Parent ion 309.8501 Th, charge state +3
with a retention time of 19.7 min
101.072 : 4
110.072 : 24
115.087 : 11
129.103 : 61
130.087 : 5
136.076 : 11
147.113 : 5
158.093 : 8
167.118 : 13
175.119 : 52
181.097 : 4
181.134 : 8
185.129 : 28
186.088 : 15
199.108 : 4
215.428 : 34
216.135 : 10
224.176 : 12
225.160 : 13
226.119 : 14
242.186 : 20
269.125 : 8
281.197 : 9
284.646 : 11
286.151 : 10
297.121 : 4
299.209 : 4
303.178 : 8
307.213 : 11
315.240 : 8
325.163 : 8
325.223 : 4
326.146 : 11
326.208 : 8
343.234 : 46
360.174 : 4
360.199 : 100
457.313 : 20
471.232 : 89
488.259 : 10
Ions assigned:
175.119 → y_1
303.178 → y_2
360.199 → y_3
488.259 → y_4
242.186 → b_2
343.234 → b_3
158.093 → y_1-17
286.151 → y_2-17
471.232 → y_4-17
284.646 → y_5-17^2+
224.176 → b_2-18
225.160 → b_2-17
325.223 → b_3-18
326.208 → b_3-17
315.240 → a_3
181.097 → internal-TP-18
186.088 → internal-QG
199.108 → internal-TP
226.119 → internal-PQ
101.072 → Q immonium
Rank 1: KLTPQGQR (high, 99%)
Molecular formula: C39H70N14O12; Calculated mass: 926.5298 Da; Precursor error: -1.4 ppm; Matched intensity: 60%; Cleavages seen: 6 of 7; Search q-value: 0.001; Observed mass: 926.528 Da; Order taken from the database: K1-L2

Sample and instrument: Recorded for this sample: material: SDS-PAGE gel band of immunoprecipitate; treatment: immunoprecipitation with monoclonal antibody; extract: antibody pull-down, in-gel digest. Protease: trypsin. The peptide ions were fragmented by HCD.